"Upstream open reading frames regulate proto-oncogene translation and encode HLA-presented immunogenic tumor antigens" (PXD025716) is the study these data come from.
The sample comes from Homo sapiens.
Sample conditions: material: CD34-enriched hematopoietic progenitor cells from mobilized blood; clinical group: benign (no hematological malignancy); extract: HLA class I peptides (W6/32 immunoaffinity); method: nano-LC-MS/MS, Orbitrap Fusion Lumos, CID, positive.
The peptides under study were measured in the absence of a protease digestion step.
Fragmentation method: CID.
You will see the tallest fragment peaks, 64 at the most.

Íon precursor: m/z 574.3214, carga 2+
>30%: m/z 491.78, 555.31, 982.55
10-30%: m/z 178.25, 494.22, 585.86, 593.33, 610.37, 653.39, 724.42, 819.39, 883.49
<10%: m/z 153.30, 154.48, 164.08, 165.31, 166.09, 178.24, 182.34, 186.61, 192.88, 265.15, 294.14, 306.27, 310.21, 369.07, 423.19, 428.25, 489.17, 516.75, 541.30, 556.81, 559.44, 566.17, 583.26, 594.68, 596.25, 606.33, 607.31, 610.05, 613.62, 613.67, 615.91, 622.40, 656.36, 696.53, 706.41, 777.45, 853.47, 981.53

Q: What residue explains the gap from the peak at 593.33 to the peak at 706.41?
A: Measured gap 113.08 versus residue mass 113.08: a match to leucine or isoleucine (L/I).

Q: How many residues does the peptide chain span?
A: 11 residues.

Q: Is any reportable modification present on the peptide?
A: No, there is none to report.

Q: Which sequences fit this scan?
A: AVAEALTNLVF
Chance of being right: 0.99

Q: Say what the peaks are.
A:
* 982.55 = b10
* 555.31 = b6
* 593.33 = y5
* 883.49 = b9
* 706.41 = y6
* 166.09 = y1
* 777.45 = y7
* 428.25 = internal TNLV
* 656.36 = b7
* 265.15 = y2

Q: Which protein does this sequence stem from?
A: Phosphoribosylformylglycinamidine synthase (PFAS, O15067), residues 743 to 753.

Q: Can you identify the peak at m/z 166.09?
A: The ion at m/z 166.09 is y1, corresponding to the last residue (F), charge 1+.

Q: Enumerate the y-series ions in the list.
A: y1, y2, y5, y6 and y7.